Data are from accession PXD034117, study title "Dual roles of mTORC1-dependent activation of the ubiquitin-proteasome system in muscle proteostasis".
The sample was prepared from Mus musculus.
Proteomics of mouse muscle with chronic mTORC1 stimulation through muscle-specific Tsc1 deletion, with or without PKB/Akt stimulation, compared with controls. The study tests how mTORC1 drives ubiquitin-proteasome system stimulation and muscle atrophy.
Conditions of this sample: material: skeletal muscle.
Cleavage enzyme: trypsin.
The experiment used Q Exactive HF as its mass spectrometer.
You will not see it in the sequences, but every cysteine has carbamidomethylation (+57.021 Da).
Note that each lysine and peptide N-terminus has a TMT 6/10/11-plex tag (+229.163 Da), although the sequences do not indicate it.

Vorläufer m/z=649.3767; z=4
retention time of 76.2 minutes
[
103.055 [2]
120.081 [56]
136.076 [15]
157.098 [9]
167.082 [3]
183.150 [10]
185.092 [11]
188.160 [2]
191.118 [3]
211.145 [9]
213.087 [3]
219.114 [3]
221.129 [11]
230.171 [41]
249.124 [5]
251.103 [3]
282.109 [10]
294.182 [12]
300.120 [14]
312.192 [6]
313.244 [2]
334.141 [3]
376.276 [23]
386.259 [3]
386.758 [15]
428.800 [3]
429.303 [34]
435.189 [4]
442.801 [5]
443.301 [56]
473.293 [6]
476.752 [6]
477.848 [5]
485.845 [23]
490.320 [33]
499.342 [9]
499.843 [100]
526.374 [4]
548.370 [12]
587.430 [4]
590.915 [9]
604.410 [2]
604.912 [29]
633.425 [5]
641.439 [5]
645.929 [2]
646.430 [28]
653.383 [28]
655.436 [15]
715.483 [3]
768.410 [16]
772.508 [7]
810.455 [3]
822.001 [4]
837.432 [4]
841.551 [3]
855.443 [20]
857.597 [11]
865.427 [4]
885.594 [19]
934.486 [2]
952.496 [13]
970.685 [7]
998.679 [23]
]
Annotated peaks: 120.081: F immonium; 136.076: Y immonium; 157.098: int. PS-CO; 167.082: int. PS-H2O; 183.150: int. LP-CO; 185.092: int. PS; 191.118: int. FA-CO; 211.145: int. LP; 213.087: int. DP; 219.114: int. FA; 221.129: int. TF-CO; 230.171: tag ion; 249.124: int. TF; 282.109: int. DPS-H2O; 294.182: int. PLT-H2O; 300.120: int. DPS; 312.192: int. PLT; 334.141: int. FAD; 376.276: y1; 386.758: b3^2; 435.189: int. TFAD; 443.301: b4^2; 473.293: y2-NH3; 476.752: y6^2; 490.320: y2; 499.843: b5^2; 548.370: b6^2; 587.430: b1; 604.912: b7^2; 646.430: b8-H2O^2; 653.383: y3; 655.436: b8^2; 715.483: b2; 768.410: y4; 772.508: b3; 822.001: b11^2; 837.432: y5-H2O; 855.443: y5; 857.597: a4; 885.594: b4; 934.486: y6-H2O; 952.496: y6; 970.685: a5; 998.679: b5
Proposed sequence: KQGLLPLTFADPSDYNK (99%)
Chemical formula: C111[13C]12H195N24[15N]3O33; Precursor error: +2.0 ppm; Intensity explained: 85%; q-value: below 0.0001; From protein: Aconitate hydratase, mitochondrial (Aco2, Q99KI0); Protein positions: 701-717; Protein's organism: Mus musculus; Precursor neutral mass: 2593.478 Da; Order taken from the database: F9-D11